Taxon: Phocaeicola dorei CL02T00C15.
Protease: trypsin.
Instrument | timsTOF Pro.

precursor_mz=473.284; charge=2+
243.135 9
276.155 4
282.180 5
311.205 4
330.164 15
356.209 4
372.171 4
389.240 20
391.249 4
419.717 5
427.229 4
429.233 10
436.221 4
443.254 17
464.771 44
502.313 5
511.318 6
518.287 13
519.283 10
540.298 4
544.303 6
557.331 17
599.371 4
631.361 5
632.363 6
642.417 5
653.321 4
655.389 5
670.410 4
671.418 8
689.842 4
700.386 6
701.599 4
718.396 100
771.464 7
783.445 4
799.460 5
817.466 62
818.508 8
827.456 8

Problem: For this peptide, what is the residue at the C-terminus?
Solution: Lysine, symbol K.

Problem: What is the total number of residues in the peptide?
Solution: The peptide is 8 residues long.

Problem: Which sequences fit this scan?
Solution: KVSLELEK
Estimated confidence: secure
Runners-up: n/a

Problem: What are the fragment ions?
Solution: 243.135 internal LE; 276.155 y2; 330.164 internal SLE; 389.240 y3; 429.233 internal VSLE; 464.771 prec-17^2; 518.287 y4; 540.298 b5-17; 557.331 b5; 631.361 y5; 642.417 a6; 670.410 b6; 700.386 y6-18; 718.396 y6; 771.464 a7; 799.460 b7; 817.466 y7

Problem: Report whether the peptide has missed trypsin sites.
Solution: 1; cleavage was missed after K1.

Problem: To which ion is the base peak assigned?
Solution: The peak at m/z 718.396 is y6: the last 6 residues (SLELEK), charge 1+.